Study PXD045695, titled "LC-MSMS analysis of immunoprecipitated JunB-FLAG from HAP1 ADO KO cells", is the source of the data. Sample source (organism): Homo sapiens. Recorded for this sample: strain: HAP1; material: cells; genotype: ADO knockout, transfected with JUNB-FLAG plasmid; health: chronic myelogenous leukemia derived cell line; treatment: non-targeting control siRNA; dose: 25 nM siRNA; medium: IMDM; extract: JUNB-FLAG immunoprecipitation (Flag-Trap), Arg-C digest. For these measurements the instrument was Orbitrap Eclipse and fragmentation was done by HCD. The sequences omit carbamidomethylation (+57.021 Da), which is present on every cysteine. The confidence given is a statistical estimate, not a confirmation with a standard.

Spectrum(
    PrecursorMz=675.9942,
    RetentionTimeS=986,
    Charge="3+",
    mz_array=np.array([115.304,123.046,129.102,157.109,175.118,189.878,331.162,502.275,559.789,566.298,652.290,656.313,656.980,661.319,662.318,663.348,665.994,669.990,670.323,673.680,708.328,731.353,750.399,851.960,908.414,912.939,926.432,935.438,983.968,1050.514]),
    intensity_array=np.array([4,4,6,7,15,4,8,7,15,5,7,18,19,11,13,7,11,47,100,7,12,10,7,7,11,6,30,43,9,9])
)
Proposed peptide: RPSPQPSPRDQQSSSSER, probability 99%
Modified residues: none; Formula: C80H132N30O32; Calculated monoisotopic mass: 2024.9624 Da; Matched intensity: 68%; Backbone bonds with an ion: 9 of 17; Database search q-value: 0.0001; Protein match: Serine/arginine repetitive matrix protein 2 (SRRM2, Q9UQ35); Location: 2700-2717; Organism: Homo sapiens; Order not shown by the fragments: P2-Q5, P8-R9, S14-E17
Fragment assignments: 157.109 (y1-H2O); 175.118 (y1); 502.275 (b9 2+); 559.789 (b10 2+); 566.298 (b5); 652.290 (y6); 663.348 (b6); 669.990 (precursor-H2O 3+); 670.323 (precursor-NH3 3+); 731.353 (b13 2+); 750.399 (b7); 908.414 (y8); 926.432 (b17 2+); 935.438 (y17 2+)